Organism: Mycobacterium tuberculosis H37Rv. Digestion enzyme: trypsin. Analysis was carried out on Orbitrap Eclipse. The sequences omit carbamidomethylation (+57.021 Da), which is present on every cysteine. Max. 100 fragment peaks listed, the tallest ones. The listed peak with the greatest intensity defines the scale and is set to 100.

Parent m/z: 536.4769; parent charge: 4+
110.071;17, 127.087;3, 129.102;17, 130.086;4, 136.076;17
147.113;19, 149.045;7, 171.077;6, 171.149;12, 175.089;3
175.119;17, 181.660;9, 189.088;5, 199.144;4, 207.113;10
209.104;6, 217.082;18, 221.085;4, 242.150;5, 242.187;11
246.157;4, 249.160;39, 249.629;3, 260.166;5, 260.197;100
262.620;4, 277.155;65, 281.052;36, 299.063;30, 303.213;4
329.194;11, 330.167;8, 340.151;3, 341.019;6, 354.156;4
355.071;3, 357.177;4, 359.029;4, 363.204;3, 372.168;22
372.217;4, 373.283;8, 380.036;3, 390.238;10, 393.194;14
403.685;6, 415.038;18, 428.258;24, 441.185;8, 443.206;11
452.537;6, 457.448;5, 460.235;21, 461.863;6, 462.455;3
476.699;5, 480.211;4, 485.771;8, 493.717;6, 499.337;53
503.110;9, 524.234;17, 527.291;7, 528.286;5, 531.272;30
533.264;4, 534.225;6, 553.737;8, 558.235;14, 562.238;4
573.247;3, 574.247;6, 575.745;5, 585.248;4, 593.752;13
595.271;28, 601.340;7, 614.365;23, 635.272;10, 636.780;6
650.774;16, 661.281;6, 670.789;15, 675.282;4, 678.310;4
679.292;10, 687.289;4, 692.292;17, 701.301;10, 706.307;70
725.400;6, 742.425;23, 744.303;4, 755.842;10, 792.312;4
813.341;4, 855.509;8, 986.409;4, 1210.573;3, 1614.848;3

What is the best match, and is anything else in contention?
AYHAMSSTHEANTM(ox)AMM(ox)AR
Est. probability: 95%

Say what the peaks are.
- y5-CH4SO, 531.272
- y5, 595.271
- b3, 372.168
- y4-CH4SO, 460.235
- y1, 175.119
- imm Y, 136.076
- y4, 524.234
- b13-H2O++, 692.292
- imm H, 110.071
- b12++, 650.774
- y3, 393.194
- b10++, 558.235
- b11++, 593.752
- y3-CH4SO, 329.194
- b4, 443.206
- b13++, 701.301
- a2, 207.113
- b9++, 493.717
- b5, 574.247
- b6, 661.281
- b3-H2O, 354.156
- y2, 246.157
- y4++, 262.620
- y6-CH4SO, 678.310
Likely also present: TDLQDPVKR/2 at m/z 536.29, with b2 217.082, y2 303.213, b3 330.167, y4 499.337, y5 614.365, y6 742.425, y7 855.509